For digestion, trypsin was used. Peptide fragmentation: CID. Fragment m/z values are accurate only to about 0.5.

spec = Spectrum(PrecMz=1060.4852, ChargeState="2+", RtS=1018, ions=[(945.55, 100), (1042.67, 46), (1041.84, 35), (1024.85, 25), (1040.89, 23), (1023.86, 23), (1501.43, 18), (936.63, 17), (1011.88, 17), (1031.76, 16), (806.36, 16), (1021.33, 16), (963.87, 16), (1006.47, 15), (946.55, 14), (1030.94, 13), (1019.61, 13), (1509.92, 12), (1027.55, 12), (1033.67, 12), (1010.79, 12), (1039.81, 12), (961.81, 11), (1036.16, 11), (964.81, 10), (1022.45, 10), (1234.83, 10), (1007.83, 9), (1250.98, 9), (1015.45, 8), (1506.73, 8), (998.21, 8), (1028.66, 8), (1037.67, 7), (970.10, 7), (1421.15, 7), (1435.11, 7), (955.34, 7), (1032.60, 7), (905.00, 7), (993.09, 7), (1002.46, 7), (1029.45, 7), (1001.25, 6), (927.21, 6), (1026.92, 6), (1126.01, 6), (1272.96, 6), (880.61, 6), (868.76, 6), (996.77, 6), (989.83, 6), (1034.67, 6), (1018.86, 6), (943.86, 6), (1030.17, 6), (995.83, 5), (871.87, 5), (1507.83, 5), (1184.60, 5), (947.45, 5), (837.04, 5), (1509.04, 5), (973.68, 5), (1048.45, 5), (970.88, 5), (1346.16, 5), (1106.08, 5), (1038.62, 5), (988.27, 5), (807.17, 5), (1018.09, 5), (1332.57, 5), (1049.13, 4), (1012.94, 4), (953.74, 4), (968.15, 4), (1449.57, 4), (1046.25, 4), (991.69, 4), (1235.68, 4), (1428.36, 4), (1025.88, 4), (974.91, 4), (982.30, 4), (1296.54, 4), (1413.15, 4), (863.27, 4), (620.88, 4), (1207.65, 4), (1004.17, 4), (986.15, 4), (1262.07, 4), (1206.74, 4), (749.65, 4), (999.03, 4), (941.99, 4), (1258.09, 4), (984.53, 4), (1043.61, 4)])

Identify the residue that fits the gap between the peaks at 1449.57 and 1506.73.
That is a gap of 57.16, so it matches glycine (G) (residue mass 57.02).

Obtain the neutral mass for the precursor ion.
Mass (neutral) 2118.956 Da, computed as (m/z − 1.00728) × 2.

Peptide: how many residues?
It contains 25 residues.

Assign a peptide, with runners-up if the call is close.
1. ETPGTGAGGGTSQGGVGGASSSGQR | 99%

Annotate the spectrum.
806.36 (y9), 807.17 (y9 isotope), 936.63 (y23-H2O 2+), 945.55 (y23 2+), 955.34 (b12-H2O), 1002.46 (y12-NH3), 1019.61 (y12), 1296.54 (b16-H2O), 1449.57 (y17), 1506.73 (y18), 1507.83 (y18 isotope)

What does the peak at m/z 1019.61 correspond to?
m/z 1019.61 is labelled y12, which refers to the last 12 residues (GGVGGASSSGQR), charge 1+.

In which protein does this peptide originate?
RRM domain-containing protein (CHLRE_02g146200v5, A0A2K3E3P0), residues 134 to 158.